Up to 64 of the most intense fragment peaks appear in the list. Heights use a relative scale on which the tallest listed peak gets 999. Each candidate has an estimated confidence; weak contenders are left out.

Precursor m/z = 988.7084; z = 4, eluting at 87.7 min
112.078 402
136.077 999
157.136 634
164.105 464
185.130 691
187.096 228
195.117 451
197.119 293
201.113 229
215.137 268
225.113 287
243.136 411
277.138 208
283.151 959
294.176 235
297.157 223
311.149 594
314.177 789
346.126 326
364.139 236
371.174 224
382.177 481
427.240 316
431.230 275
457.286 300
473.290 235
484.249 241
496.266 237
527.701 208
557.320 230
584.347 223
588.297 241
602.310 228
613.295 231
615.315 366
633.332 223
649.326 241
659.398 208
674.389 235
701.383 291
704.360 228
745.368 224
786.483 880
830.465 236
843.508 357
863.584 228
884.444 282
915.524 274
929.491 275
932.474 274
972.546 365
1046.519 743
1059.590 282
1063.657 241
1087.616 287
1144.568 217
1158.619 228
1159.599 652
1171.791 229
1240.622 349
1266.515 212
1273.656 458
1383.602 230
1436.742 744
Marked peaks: y6 = 701.383 | y9 = 1046.519 | y10 = 1159.599 | y11 = 1273.656 | b3 = 382.177 | imm. Y = 136.077
Candidate sequences:
1. YFALSPEDHAAADRFDEDDLSELANLSEELRGQLD: 60%

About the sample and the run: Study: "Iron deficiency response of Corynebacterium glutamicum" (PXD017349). Source organism: Corynebacterium glutamicum ATCC 13032. Conditions of this sample: strain: ATCC 13032; genotype: wild type; material: cells; medium: glucose minimal medium; time: late exponential phase; treatment: regular iron; dose: 36 µM iron. Proteins were cut into peptides with trypsin. Instrument: TripleTOF 6600.